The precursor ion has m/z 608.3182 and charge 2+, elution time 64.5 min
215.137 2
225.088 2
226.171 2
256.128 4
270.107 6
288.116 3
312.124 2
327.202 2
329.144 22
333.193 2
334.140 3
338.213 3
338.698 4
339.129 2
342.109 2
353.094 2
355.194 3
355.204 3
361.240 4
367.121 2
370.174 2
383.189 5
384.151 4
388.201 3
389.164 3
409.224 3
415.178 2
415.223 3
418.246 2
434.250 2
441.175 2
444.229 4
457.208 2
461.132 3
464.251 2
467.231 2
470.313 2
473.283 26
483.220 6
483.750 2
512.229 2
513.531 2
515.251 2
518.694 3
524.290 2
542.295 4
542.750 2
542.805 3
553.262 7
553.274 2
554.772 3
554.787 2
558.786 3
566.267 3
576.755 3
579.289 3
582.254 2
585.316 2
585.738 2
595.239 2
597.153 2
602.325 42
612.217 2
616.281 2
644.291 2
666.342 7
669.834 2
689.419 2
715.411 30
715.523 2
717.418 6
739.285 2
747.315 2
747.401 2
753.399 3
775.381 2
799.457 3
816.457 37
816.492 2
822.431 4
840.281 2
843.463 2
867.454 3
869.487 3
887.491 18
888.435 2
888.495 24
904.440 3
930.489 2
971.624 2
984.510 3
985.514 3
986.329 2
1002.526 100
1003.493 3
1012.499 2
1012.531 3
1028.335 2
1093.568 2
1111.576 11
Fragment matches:
| m/z | ion |
|---|---|
| 1002.53 | y(9) |
| 602.33 | y(5) |
| 816.46 | y(7) |
| 715.41 | y(6) |
| 473.28 | y(4) |
| 329.14 | b(3) |
| 887.49 | y(8) |
| 270.11 | DAT-H2O internal |
| 483.22 | b(5)-H2O |
| 542.30 | y(10)-H2O 2+ |
| 288.12 | DAT internal |
| 869.49 | y(8)-H2O |
| 984.51 | y(9)-H2O |
| 215.14 | TI internal |
| 312.12 | b(3)-NH3 |
Match: NVDATIENALR (high)
Mods: none
Molecular formula: C50H86N16O19
Mass error: -3.0 ppm
Backbone bonds with an ion: 6 of 10
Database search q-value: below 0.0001
Protein: CUE domain-containing protein 4, mitochondrial (SPCC4G3.13c, P87238)

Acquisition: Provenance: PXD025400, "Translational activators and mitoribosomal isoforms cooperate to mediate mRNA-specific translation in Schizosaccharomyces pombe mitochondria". Sample organism: Schizosaccharomyces pombe 927. The sample: material: mitochondria; extract: anti-cMyc immunoprecipitate. The sample was digested using trypsin. These spectra were measured on timsTOF Pro.